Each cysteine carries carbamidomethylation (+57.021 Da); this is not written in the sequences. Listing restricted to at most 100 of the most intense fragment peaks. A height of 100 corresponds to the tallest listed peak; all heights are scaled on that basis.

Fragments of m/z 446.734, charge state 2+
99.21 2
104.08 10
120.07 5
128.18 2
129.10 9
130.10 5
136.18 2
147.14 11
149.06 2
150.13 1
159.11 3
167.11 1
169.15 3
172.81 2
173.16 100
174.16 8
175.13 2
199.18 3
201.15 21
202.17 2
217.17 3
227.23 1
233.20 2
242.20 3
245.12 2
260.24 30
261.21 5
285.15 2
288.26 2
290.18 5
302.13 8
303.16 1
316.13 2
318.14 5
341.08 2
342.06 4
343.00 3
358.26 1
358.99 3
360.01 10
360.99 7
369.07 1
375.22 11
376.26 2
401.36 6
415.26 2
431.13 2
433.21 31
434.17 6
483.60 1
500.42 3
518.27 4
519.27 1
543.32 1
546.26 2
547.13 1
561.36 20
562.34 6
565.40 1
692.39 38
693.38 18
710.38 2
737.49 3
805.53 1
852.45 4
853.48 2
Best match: SLMWDIK
Conf.: 99%
Close rivals: nothing close
PTMs: none
Elemental formula: C41H65N9O11S
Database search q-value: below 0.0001
Source protein: Carbamoyl phosphate synthase arginine-specific large chain (Nmar_1085, A9A4K3)
Protein positions: 482-488
Taxon: Nitrosopumilus maritimus
Identified fragments: 104.08 = imm M, 129.10 = y1-H2O, 147.14 = y1, 159.11 = imm W, 173.16 = a2, 201.15 = b2, 242.20 = y2-H2O, 260.24 = y2, 375.22 = y3, 376.26 = y3+i, 518.27 = b4, 519.27 = b4+i, 561.36 = y4, 562.34 = y4+i, 692.39 = y5, 693.38 = y5+i

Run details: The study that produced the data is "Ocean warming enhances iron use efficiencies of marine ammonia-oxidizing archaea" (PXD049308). This sample is of Nitrosopumilus maritimus SCM1 origin. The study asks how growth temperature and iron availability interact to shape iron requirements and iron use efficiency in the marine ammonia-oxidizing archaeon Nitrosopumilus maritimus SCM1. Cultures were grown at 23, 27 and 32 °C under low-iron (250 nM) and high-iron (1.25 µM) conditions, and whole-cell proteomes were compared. Sample details: strain: SCM1; material: whole cells; medium: trace metal clean medium with 1 mM ammonia. Protein digestion was performed with trypsin. Data acquired on Orbitrap Fusion. MS2 resolution: low (0.5 m/z tolerance).